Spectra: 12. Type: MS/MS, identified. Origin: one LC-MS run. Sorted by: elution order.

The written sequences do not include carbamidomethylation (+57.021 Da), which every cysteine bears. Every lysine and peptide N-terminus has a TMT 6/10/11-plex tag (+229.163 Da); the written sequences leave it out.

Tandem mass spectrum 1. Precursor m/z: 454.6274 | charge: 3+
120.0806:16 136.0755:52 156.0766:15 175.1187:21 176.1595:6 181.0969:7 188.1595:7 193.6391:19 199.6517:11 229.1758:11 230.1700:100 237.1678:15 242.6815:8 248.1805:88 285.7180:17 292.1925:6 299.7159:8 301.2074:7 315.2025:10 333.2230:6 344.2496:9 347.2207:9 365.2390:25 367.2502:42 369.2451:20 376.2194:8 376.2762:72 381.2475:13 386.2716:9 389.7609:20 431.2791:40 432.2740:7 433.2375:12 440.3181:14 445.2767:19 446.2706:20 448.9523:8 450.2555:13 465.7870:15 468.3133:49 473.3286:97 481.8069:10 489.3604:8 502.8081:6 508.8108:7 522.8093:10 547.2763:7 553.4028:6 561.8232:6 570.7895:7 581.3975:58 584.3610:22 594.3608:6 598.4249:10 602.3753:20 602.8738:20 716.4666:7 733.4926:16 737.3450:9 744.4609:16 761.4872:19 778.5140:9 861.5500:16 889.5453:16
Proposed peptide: RVLYQPK (confidence 95%)
Chemical formula: C58[13C]8H110N14[15N]2O14
Intensity explained: 50%
Neutral mass: 1360.860 Da
Stretches of unproven order: V2-L3
Peak labels:
136.08	Y immonium
193.64	b1++
230.17	cleaved tag
237.17	y2++
299.72	b3++
376.28	y1
381.25	b4++
386.27	b1
445.28	b5++
448.95	p-NH3+++
468.31	b2-NH3
473.33	y2
581.40	b3-NH3
584.36	y3-NH3
598.42	b3
733.49	a4
744.46	b4-NH3
761.49	b4
861.55	a5
889.55	b5

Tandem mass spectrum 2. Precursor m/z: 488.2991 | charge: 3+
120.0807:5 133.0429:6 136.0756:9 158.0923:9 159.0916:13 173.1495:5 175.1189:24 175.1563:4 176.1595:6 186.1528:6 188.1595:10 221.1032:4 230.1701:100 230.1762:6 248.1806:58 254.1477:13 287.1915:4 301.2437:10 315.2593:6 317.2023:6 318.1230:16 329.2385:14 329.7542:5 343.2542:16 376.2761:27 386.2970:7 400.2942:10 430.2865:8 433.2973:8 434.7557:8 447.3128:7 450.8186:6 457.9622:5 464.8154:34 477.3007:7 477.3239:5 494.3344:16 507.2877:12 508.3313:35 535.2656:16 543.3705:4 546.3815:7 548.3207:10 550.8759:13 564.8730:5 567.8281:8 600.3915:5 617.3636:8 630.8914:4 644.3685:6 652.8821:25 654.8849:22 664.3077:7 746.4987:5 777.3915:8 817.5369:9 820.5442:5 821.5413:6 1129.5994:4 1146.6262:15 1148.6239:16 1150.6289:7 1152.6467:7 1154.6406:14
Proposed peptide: VKLESLCR (confidence 99%)
Chemical formula: C58[13C]8H117N15[15N]2O17S
Intensity explained: 39%
Neutral mass: 1461.875 Da
Stretches of unproven order: none
Peak labels:
133.04	C(cam) immonium
158.09	y1-NH3
175.12	y1
230.17	cleaved tag
301.24	a1
318.12	y2-NH3
329.24	b1
400.29	b3++
464.82	b4++
508.33	b5++
535.27	y4
564.87	b6++
567.83	y7++
600.39	KLE internal
664.31	y5
777.39	y6

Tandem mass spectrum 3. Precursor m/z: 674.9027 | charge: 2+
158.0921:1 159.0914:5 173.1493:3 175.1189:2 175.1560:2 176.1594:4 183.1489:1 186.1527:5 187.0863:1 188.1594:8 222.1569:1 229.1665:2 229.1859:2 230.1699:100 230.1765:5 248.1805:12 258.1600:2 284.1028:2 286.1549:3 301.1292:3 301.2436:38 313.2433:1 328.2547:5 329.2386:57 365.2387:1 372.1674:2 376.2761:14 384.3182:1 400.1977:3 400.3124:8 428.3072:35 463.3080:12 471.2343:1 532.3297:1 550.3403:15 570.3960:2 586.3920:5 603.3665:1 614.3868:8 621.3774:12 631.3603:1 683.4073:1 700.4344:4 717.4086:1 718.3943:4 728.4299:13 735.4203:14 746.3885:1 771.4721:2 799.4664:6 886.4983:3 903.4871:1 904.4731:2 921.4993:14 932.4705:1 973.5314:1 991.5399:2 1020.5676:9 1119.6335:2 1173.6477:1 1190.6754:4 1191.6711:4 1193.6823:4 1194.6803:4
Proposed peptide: VVWNASSK (confidence 99%)
Chemical formula: C56[13C]8H103N13[15N]2O16
Intensity explained: 82%
Neutral mass: 1347.791 Da
Stretches of unproven order: none
Peak labels:
159.09	W immonium
230.17	cleaved tag
258.16	VW-CO internal
286.15	VW internal
301.13	WN internal
301.24	a1
329.24	b1
372.17	WNA internal
376.28	y1
400.20	VWN internal
400.31	a2
428.31	b2
463.31	y2
471.23	VWNA internal
532.33	y3-H2O
550.34	y3
586.39	a3
603.37	y4-H2O
614.39	b3
621.38	y4
700.43	a4
717.41	y5-H2O
718.39	y5-NH3
728.43	b4
735.42	y5
771.47	a5
799.47	b5
886.50	b6
903.49	y6-H2O
904.47	y6-NH3
921.50	y6
973.53	b7
1020.57	y7

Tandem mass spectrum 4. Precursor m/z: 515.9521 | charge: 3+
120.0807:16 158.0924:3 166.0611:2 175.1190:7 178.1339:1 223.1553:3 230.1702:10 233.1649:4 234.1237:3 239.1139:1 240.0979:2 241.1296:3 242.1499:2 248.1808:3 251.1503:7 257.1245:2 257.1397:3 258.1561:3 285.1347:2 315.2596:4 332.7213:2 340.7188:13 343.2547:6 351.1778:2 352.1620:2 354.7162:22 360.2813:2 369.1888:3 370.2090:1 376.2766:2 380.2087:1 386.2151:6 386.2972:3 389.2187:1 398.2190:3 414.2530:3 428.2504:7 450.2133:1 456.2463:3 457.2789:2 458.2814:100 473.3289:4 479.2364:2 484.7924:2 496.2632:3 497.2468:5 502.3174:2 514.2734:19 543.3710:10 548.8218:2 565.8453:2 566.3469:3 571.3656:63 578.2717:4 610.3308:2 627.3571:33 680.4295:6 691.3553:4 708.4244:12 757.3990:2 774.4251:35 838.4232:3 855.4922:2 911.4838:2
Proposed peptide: IDLHFLQQM[+15.9949]R (confidence 99%)
Chemical formula: C66[13C]4H113N18[15N]O18S
Intensity explained: 83%
Neutral mass: 1544.834 Da
Stretches of unproven order: Q8-M9
Peak labels:
120.08	F immonium
158.09	y1-NH3
175.12	y1
223.16	LH-CO internal
230.17	cleaved tag
242.15	LQ internal
251.15	LH internal
257.12	QQ internal
257.14	HF-CO internal
258.16	y2-CH4SO
285.13	HF internal
315.26	a1
343.25	b1
354.72	b4++
370.21	LQQ internal
386.22	y3-CH4SO
389.22	FLQ internal
398.22	LHF internal
428.25	b5++
450.21	y3
458.28	b2
484.79	b6++
514.27	y4-CH4SO
543.37	a3
548.82	b7++
571.37	b3
578.27	y4
627.36	y5-CH4SO
680.43	a4
691.36	y5
708.42	b4
774.43	y6-CH4SO
838.42	y6
855.49	b5
911.48	y7-CH4SO

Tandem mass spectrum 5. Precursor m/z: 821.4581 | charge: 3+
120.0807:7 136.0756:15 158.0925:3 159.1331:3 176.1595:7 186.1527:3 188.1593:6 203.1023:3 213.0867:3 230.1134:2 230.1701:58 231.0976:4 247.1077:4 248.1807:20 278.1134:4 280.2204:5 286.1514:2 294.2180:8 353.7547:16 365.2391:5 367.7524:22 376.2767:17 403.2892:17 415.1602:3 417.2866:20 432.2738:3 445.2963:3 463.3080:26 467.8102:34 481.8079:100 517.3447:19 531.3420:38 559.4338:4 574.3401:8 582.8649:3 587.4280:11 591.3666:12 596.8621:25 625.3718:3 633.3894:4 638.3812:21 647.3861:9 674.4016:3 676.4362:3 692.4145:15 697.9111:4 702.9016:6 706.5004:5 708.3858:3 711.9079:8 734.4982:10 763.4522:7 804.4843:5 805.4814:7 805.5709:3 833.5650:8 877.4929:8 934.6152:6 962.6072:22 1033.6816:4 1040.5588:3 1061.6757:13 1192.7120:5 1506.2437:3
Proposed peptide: KFVEVMTEYNATQSK (confidence 99%)
Chemical formula: C102[13C]12H183N22[15N]3O32S
Intensity explained: 75%
Neutral mass: 2461.352 Da
Stretches of unproven order: none
Peak labels:
120.08	F immonium
136.08	Y immonium
203.10	TE-CO internal
213.09	TE-H2O internal
230.11	TQ internal
230.17	cleaved tag
231.10	TE internal
278.11	YN internal
294.22	b1++
367.75	b2++
376.28	y1
417.29	b3++
445.30	y2-H2O
463.31	y2
481.81	b4++
531.34	b5++
559.43	a1
574.34	y3-NH3
587.43	b1
591.37	y3
596.86	b6++
638.38	b7-H2O++
647.39	b7++
674.40	y4-H2O
692.41	y4
702.90	b8-H2O++
706.50	a2
711.91	b8++
734.50	b2
763.45	y5
805.57	a3
833.57	b3
877.49	y6
934.62	a4
962.61	b4
1033.68	a5
1040.56	y7
1061.68	b5
1192.71	b6

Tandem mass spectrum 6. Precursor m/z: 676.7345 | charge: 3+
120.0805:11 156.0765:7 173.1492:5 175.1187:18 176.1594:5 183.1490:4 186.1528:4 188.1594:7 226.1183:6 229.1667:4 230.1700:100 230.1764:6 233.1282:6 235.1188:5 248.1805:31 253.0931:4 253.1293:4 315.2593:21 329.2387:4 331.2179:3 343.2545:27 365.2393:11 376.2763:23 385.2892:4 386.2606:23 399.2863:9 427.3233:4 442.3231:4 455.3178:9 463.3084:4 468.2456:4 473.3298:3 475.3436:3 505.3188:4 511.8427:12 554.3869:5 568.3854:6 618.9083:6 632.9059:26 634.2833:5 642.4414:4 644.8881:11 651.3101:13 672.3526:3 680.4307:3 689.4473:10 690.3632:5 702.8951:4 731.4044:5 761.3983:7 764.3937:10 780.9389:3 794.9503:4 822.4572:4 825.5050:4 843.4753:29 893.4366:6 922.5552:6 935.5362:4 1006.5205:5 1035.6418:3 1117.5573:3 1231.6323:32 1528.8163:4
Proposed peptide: LPKPQLELPYSER (confidence 99%)
Chemical formula: C88[13C]8H156N20[15N]2O25
Intensity explained: 56%
Neutral mass: 2027.182 Da
Stretches of unproven order: P4-Q5, P9-E12
Peak labels:
175.12	y1
230.17	cleaved tag
315.26	a1
343.25	b1
399.29	b3++
468.25	PQLE internal
511.84	b5++
568.39	b6++
632.91	b7++
634.28	y5-NH3
651.31	y5
680.43	PKPQ internal
689.45	b8++
764.39	y6
794.95	y11++
843.48	y12++
893.44	y7
922.56	PKPQLE internal
1006.52	y8
1117.56	y9-NH3
1231.63	y10

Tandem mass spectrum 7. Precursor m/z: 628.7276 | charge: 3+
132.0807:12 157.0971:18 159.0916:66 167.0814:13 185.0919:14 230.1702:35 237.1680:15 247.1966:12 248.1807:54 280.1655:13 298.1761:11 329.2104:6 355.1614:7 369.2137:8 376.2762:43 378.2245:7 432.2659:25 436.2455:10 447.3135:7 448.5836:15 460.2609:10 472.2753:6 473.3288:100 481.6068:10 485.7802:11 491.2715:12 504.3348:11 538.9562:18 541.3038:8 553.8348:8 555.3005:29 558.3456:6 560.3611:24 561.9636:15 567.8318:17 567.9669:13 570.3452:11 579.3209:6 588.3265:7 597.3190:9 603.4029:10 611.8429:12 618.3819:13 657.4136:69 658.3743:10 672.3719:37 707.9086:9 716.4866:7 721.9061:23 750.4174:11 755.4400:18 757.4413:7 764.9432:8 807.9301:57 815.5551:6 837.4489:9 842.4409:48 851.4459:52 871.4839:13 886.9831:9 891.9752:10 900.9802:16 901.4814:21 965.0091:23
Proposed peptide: ITNAQNVVVIVQK (confidence 90%)
Chemical formula: C79[13C]8H152N20[15N]2O23
Intensity explained: 11%
Neutral mass: 1883.161 Da
Stretches of unproven order: I1-N3, A4-Q5
Peak labels:
230.17	cleaved tag
376.28	y1
504.33	y2
558.35	b3
603.40	y3
716.49	y4
757.44	b5
815.56	y5
871.48	b6

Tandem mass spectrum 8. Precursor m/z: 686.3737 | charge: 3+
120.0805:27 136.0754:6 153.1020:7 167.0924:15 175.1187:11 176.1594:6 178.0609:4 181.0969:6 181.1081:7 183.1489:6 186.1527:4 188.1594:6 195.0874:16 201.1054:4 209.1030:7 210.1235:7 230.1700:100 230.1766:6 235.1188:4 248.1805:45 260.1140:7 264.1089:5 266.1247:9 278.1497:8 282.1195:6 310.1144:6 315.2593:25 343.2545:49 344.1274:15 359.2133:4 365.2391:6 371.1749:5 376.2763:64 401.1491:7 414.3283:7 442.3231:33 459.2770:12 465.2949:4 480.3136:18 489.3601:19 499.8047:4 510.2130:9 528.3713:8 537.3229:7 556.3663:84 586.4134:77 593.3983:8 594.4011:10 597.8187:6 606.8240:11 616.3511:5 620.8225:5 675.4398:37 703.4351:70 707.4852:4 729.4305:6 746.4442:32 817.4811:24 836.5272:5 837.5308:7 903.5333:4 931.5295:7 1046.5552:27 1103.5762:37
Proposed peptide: LVNFPMDGHACPLK (confidence 99%)
Chemical formula: C87[13C]8H151N21[15N]2O23S2
Intensity explained: 75%
Neutral mass: 2056.099 Da
Stretches of unproven order: P5-M6
Peak labels:
120.08	F immonium
167.09	GH-CO internal
181.11	HA-CO internal
195.09	GH internal
209.10	HA internal
230.17	cleaved tag
266.12	GHA internal
310.11	DGH internal
315.26	a1
343.25	b1
344.13	PMD internal
371.17	CPL internal
376.28	y1
401.15	PMDG internal
414.33	a2
442.32	b2
489.36	y2
528.37	a3
556.37	b3
586.41	y3
620.82	b9++
675.44	a4
703.44	b4
746.44	y4
817.48	y5
903.53	a6
931.53	b6
1046.56	b7
1103.58	b8

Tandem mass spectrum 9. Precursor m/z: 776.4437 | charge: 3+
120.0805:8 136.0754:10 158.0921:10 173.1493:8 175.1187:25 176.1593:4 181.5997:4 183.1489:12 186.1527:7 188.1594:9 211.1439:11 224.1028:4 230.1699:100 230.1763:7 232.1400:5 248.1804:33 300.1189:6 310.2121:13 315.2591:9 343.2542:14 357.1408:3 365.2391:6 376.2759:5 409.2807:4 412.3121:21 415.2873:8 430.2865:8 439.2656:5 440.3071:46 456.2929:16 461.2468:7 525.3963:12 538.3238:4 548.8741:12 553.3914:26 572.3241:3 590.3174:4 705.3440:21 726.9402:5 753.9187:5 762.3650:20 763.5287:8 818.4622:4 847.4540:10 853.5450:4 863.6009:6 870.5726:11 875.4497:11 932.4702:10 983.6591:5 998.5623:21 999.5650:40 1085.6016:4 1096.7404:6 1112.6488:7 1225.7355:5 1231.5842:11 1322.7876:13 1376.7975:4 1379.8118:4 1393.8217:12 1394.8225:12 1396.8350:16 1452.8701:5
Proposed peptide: LSCDGLGPSDLLGKPLAR (confidence 99%)
Chemical formula: C96[13C]8H177N25[15N]2O30S
Intensity explained: 43%
Neutral mass: 2326.309 Da
Stretches of unproven order: P8-D10, G13-K14, P15-A17
Peak labels:
158.09	y1-NH3
175.12	y1
230.17	cleaved tag
300.12	PSD internal
315.26	a1
343.25	b1
357.14	GPSD internal
430.29	b2
439.27	y4-NH3
456.29	y4
548.87	y8++
590.32	b3
705.34	b4
726.94	y12++
762.37	b5
847.45	a6
853.55	y6-NH3
870.57	y6
875.45	b6
932.47	b7
983.66	y7
1096.74	y8
1231.58	b10
1452.87	y12

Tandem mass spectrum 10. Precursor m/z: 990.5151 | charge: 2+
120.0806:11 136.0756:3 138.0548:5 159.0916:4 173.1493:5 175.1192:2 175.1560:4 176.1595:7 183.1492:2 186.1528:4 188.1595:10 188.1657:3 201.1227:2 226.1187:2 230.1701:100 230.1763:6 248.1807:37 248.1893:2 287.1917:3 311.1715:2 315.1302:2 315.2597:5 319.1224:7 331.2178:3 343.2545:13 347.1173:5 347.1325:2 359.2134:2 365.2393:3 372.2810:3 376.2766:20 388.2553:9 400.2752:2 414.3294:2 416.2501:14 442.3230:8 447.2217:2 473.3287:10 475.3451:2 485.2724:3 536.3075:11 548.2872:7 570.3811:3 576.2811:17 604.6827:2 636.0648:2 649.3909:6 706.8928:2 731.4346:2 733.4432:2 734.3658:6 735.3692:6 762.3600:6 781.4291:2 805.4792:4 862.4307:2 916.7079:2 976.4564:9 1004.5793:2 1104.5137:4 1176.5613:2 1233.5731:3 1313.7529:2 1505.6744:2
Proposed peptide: WCWVDQAGVICK (confidence 99%)
Chemical formula: C84[13C]8H140N20[15N]2O22S2
Intensity explained: 51%
Neutral mass: 1979.016 Da
Stretches of unproven order: V4-D5, G8-V9
Peak labels:
159.09	W immonium
230.17	cleaved tag
315.13	DQA internal
376.28	y1
388.26	a1
416.25	b1
536.31	y2
548.29	a2
576.28	b2
649.39	y3
731.43	y4-NH3
734.37	a3
762.36	b3
805.48	y5
976.46	b5
1004.58	y7
1104.51	b6

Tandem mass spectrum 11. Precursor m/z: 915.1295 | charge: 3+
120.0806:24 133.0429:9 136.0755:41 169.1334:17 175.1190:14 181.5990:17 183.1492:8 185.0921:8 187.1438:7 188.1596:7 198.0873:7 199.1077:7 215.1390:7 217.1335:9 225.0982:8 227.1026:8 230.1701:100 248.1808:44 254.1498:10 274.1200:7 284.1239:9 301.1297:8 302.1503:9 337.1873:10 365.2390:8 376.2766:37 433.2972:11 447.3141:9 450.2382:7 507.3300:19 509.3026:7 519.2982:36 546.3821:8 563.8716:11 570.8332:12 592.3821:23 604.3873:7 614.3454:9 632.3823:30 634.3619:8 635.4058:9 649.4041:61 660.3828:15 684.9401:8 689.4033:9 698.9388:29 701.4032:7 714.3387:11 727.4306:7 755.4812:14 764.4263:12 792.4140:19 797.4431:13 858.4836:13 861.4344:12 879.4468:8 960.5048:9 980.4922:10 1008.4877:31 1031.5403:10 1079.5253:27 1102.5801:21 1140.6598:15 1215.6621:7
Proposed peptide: TSTLCSEAYNATLAAYHSWIVR (confidence 99%)
Chemical formula: C119[13C]4H188N31[15N]O37S
Intensity explained: 41%
Neutral mass: 2742.367 Da
Stretches of unproven order: T1-T3, Y9-T12, S18-V21
Peak labels:
133.04	C(cam) immonium
136.08	Y immonium
175.12	y1
230.17	cleaved tag
519.30	b3
604.39	a4
632.38	b4
660.38	y5
792.41	b5
797.44	y6
861.43	b6-H2O
879.45	b6
960.50	y7
980.49	a7
1008.49	b7
1031.54	y8
1079.53	b8
1102.58	y9
1215.66	y10

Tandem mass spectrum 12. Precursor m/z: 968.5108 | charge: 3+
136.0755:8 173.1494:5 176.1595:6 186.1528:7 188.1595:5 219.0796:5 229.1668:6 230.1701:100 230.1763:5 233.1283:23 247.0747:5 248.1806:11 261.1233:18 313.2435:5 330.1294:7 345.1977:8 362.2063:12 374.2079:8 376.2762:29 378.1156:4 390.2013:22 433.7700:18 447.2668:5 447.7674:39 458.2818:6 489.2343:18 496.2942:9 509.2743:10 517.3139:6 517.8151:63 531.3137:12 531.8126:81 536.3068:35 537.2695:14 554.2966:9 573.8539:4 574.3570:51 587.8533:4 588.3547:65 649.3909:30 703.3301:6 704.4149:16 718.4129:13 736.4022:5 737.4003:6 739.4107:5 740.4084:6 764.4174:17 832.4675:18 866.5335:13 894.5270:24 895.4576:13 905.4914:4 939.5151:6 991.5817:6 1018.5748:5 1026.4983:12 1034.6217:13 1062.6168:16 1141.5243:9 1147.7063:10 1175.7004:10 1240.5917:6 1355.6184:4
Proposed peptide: CFKPALPYLDVDMMDICK (confidence 99%)
Chemical formula: C122[13C]12H214N25[15N]3O34S4
Intensity explained: 72%
Neutral mass: 2902.511 Da
Stretches of unproven order: P7-Y8
Peak labels:
136.08	Y immonium
219.08	DM-CO internal
230.17	cleaved tag
233.13	PY-CO internal
247.07	DM internal
261.12	PY internal
330.13	DVD internal
362.21	a1
374.21	LPY internal
376.28	y1
378.12	DMM internal
390.20	b1
447.77	b3++
489.23	PYLD internal
496.29	b4++
509.27	a2
531.81	b5++
536.31	y2
537.27	b2
588.35	b6++
649.39	y3
703.33	PYLDVD internal
718.41	b8++
764.42	y4
832.47	b10++
866.53	a3
894.53	b3
895.46	y5
939.52	b12++
991.58	b4
1026.50	y6
1034.62	a5
1062.62	b5
1141.52	y7
1147.71	a6
1175.70	b6
1240.59	y8
1355.62	y9

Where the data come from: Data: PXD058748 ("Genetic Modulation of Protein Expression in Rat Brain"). Sample origin: Rattus norvegicus. The sample: material: whole brain. Enzyme: trypsin. Fragmentation was carried out by HCD, with Orbitrap Fusion as the instrument.